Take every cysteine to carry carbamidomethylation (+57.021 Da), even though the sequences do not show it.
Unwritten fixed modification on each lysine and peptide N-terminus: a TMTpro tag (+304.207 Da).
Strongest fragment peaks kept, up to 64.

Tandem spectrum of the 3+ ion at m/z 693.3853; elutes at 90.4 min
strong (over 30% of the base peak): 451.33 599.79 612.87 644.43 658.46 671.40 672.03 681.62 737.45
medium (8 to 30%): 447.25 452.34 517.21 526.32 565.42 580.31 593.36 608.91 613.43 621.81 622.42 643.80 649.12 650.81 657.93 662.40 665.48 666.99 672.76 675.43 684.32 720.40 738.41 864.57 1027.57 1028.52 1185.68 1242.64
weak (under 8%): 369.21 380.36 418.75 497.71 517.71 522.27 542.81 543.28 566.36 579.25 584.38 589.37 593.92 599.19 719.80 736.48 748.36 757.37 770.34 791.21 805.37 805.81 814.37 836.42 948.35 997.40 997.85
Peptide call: FLADLYGTGVDGNK
Probability: 99%
Calculated mass: 2077.1341 Da | Share of listed intensity explained: 47% | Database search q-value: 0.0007 | Source protein: Dipeptide-binding ABC transporter, periplasmic substrate-binding component (KY5_5211, A0A291QEU3) | Taxon: Streptomyces formicae | Measured neutral mass: 2077.134 Da | Specificity: one end was not made by the enzyme
Fragment annotation: 451.33 -> y1, 622.42 -> y3, 737.45 -> y4, 369.21 -> y4^2, 836.42 -> y5, 418.75 -> y5^2, 447.25 -> y6^2, 497.71 -> y7^2, 526.32 -> y8^2, 864.57 -> b5, 1027.57 -> b6, 542.81 -> b7^2, 1185.68 -> b8, 593.36 -> b8^2, 1242.64 -> b9, 621.81 -> b9^2, 671.40 -> b10^2, 584.38 -> b8-18^2, 612.87 -> b9-18^2, 662.40 -> b10-18^2, 565.42 -> y2 or b2, 738.41 -> y4+i, 1028.52 -> b6+i

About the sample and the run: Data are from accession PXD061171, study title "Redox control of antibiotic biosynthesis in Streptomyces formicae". The specimen is from Streptomyces formicae. Experimental condition: material: whole-cell biomass; medium: SFM agar; time: 5 days growth. enzyme=trypsin. Instrument: Orbitrap Eclipse (fragmentation by CID). Fragment masses are of low resolution, good to about 0.5 m/z.